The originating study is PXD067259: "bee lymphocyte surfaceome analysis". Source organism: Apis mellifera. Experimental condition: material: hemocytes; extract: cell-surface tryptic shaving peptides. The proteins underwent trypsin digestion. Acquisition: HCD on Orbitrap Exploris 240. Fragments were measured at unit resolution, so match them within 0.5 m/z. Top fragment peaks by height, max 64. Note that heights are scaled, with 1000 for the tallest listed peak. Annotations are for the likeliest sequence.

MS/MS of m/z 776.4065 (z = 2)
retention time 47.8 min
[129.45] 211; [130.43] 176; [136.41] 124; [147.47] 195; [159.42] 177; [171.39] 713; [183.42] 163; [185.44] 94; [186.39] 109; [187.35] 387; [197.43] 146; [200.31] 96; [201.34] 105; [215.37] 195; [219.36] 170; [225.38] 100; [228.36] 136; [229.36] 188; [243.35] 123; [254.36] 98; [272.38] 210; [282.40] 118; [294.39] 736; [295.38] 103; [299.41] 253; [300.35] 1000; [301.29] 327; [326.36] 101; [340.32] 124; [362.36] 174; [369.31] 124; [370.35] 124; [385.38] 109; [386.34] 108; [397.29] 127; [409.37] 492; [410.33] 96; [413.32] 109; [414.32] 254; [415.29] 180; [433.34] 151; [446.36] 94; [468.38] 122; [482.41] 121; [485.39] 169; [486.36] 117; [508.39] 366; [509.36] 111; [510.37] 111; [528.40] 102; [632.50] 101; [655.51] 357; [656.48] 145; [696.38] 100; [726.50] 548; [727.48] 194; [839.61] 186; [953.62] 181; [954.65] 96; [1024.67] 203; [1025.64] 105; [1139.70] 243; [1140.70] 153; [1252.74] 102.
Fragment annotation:
| m/z | ion |
|---|---|
| 300.35 | b3 |
| 294.39 | y2 |
| 171.39 | b2 |
| 726.50 | y6 |
| 409.37 | y3 |
| 508.39 | y4 |
| 655.51 | y5 |
| 1139.70 | y10 |
| 272.38 | a3 |
| 1024.67 | y9 |
| 727.48 | y6+i |
| 839.61 | y7 |
| 953.62 | y8 |
| 1140.70 | y10+i |
| 656.48 | y5+i |
| 509.36 | y4+i |
| 510.37 | b5-H2O |
| 413.32 | b4 |
| 385.38 | a4 |
| 1025.64 | y9+i |
| 528.40 | b5 |
| 1252.74 | y11 |
| 696.38 | b7-NH3 |
| 410.33 | y3+i |
| 954.65 | y8+i |
Leading candidate: LGELDANIAFVDFK, probability 99%
Share of listed intensity explained: 53%
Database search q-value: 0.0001
Protein match: La protein homolog (411833, A0A7M7R780)
Stretches of unproven order: L1-G2, F13-K14